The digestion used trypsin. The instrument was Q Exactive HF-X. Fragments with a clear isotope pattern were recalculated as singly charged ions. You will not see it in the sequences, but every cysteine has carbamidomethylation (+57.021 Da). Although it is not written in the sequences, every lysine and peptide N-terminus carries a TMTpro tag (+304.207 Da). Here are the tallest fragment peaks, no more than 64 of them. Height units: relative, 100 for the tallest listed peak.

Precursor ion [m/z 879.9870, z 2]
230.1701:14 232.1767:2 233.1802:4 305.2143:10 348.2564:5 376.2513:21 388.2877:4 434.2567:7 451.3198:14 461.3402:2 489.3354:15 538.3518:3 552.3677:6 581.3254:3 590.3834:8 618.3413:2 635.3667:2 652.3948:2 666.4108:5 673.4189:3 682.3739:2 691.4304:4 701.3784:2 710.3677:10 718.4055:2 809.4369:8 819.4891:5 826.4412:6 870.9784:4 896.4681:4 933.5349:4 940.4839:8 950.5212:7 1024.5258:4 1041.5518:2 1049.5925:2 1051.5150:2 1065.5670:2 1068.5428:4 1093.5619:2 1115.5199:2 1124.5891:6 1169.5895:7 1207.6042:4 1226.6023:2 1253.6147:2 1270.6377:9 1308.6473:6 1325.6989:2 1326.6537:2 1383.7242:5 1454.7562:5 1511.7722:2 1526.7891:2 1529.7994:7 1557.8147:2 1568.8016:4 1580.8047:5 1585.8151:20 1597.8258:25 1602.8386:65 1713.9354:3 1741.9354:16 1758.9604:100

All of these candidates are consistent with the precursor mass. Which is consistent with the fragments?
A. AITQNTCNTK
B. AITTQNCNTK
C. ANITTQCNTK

B (AITTQNCNTK). Series b and y, matched ions: 15 for A, 18 for B and 10 for C.

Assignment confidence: 99%
Interpreted peaks:
* 1758.9604 = precursor
* 376.2513 = b1
* 489.3354 = b2
* 451.3198 = y1
* 305.2143 = tag ion
* 1270.6377 = y8
* 940.4839 = y5
* 590.3834 = b3
* 1169.5895 = y7
* 826.4412 = y4
* 1308.6473 = b9
* 552.3677 = y2
* 819.4891 = b5
* 666.4108 = y3
* 1383.7242 = y9
* 348.2564 = a1
* 870.9784 = precursor-H2O++
* 691.4304 = b4
* 1207.6042 = b8
* 933.5349 = b6
* 1068.5428 = y6
* 673.4189 = b4-H2O
* 1093.5619 = b7
* 461.3402 = a2
* 1051.5150 = y6-NH3
* 1253.6147 = y8-NH3
* 1065.5670 = a7